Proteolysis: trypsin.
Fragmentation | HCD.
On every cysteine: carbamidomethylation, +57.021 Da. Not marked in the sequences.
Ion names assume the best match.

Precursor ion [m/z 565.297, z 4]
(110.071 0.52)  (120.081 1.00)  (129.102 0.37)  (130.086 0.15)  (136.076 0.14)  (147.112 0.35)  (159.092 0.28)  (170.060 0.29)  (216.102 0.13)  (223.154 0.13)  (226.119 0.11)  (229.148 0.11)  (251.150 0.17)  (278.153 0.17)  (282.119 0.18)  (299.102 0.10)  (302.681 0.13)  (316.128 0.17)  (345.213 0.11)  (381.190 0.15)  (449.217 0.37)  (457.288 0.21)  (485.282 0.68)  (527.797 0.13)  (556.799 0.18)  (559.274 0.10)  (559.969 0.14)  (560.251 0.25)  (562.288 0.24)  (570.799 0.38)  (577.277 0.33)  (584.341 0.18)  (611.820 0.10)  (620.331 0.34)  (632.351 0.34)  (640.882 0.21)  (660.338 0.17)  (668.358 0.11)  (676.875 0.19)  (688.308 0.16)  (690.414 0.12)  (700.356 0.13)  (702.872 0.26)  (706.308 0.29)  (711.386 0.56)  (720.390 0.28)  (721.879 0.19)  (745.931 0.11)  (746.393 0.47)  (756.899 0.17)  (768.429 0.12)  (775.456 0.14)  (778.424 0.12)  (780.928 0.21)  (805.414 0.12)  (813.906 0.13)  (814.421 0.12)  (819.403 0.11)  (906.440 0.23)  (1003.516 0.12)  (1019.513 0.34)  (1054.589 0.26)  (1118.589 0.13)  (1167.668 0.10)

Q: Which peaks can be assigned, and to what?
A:
147.112 y1 +K
278.153 y2 +M
449.217 y4 +GN
577.277 y5 +Q
819.403 y7 +LE
906.440 y8 +S
1019.513 y9 +L
1118.589 y10 +V
700.356 y13²⁺ +GSH
756.899 y14²⁺ +L
485.282 b5
632.351 b6 +F
746.393 b7 +N
570.799 b11²⁺
620.331 b12²⁺ +V
676.875 b13²⁺ +L
720.390 b14²⁺ +S
129.102 y1-H2O
130.086 y1-NH3
560.251 y5-NH3
688.308 y6-H2O
562.288 b11-NH3²⁺
611.820 b12-NH3²⁺
668.358 b13-NH3²⁺
711.386 b14-H2O²⁺
768.429 b15-NH3²⁺
457.288 a5
282.119 int GSH
381.190 int GSHV
110.071 H immonium
120.081 F immonium

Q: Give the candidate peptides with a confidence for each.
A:
1) ARGSIFNLGSHVLSLEQGNMK, very strong

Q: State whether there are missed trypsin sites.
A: 1 missed, following R2.

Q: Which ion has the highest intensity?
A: What appears at m/z 120.081 is F immonium, namely the immonium ion of phenylalanine.

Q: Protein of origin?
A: Pregnancy zone protein (Pzp, Q61838, Mus musculus), residues 500 to 520.